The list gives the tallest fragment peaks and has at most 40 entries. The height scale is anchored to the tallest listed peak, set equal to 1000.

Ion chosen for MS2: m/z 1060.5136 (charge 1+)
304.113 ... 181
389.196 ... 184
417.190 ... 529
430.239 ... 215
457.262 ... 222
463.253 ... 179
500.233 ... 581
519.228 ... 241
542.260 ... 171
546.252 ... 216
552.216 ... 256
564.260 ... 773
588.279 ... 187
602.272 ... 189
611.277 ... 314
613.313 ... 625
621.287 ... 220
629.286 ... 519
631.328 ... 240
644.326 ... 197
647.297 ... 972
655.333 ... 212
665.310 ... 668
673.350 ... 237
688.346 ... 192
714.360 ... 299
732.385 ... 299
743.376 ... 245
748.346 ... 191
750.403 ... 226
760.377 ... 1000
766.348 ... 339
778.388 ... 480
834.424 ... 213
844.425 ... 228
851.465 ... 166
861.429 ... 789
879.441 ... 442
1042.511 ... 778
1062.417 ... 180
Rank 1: SSELFTLTY
Match confidence: 99%
Not ruled out: none close
Molecular formula: C49H73N9O17
Intensity explained: 53%
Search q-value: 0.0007
Protein: Trafficking protein particle complex subunit 3 (TRAPPC3, O43617)
Residues: 15-23
Observed mass: 1059.506 Da
Order not shown by the fragments: S1-E3
Peak labels: b3+ 304.113, a4+ 389.196, b4+ 417.190, int. FTLT 463.253, b5-H2O+ 546.252, b5+ 564.260, y5+ 644.326, b6-H2O+ 647.297, b6+ 665.310, a7+ 750.403, b7-H2O+ 760.377, b7+ 778.388, b8-H2O+ 861.429, b8+ 879.441, precursor-H2O+ 1042.511

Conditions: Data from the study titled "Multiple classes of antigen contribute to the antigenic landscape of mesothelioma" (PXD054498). Sample from Homo sapiens. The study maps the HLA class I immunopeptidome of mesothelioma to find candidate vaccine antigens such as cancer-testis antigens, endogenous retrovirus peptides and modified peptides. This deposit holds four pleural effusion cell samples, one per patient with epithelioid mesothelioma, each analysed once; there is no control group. Sample conditions: material: pleural effusion cells; clinical group: epithelioid malignant pleural mesothelioma; extract: HLA class I peptides (W6/32 immunoprecipitation). These are peptides measured without any protease digest. Instrument: Bruker Daltonics timsTOF series.